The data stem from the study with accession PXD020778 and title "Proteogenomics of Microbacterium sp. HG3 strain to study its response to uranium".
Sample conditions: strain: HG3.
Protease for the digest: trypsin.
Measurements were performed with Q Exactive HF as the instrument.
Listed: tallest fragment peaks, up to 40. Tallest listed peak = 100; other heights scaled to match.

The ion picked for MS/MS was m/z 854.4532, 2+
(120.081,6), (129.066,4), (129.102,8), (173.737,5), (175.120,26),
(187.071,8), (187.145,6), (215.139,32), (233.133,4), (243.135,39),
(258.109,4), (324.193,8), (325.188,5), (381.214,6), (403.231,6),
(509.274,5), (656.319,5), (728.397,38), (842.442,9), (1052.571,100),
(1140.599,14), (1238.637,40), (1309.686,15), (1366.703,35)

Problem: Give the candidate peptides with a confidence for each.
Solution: ELVGAGEPLNPEVIDR
Confidence: 99%
Alternative assignments: -

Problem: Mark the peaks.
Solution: 175.120 (y1) | 403.231 (y3) | 728.397 (y6) | 842.442 (y7) | 1052.571 (y9) | 1238.637 (y11) | 1309.686 (y12) | 1366.703 (y13) | 243.135 (b2) | 656.319 (b7) | 324.193 (b3-H2O) | 381.214 (b4-H2O) | 509.274 (b6-H2O) | 215.139 (a2) | 129.066 (internal-GA) | 187.071 (internal-GE) | 258.109 (internal-AGE) | 325.188 (internal-PLN)

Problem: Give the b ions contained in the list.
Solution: b2 and b7.

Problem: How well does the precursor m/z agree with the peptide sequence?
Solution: With a calculated m/z of 854.4492, the error comes to +4.6 ppm.